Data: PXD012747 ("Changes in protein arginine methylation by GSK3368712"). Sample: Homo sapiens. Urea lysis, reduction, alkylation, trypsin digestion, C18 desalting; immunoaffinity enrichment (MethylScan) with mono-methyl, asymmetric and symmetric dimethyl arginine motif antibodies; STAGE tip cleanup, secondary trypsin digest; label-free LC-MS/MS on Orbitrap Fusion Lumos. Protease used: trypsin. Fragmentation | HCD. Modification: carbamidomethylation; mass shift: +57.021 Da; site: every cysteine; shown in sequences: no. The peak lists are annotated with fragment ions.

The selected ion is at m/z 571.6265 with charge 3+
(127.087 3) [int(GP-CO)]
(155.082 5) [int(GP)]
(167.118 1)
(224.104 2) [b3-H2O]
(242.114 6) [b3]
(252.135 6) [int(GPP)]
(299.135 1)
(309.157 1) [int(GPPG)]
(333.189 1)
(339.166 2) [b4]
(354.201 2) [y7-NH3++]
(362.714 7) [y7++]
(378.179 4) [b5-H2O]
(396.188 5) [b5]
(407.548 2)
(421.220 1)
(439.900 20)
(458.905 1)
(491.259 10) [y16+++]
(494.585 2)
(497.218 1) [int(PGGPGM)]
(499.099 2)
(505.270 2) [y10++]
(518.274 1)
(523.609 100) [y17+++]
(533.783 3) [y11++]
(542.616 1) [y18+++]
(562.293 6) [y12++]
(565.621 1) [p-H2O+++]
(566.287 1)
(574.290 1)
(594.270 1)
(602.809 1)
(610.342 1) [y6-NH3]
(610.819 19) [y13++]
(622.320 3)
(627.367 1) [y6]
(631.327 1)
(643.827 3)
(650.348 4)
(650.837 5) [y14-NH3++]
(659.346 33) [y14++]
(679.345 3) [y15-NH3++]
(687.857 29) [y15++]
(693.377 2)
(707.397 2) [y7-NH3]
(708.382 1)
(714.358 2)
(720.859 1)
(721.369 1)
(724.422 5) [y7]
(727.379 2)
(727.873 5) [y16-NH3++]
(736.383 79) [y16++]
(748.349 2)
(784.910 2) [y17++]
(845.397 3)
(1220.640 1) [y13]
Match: SGPPGPPGGPGMPPGGR(me)GR(me) (85%)
Elemental formula: C73H117N25O21S
Calculated monoisotopic mass: 1711.8577 Da
Error: +0.0 ppm
Matched intensity: 85%
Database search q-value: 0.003
Protein's organism: Homo sapiens
Neutral mass: 1711.858 Da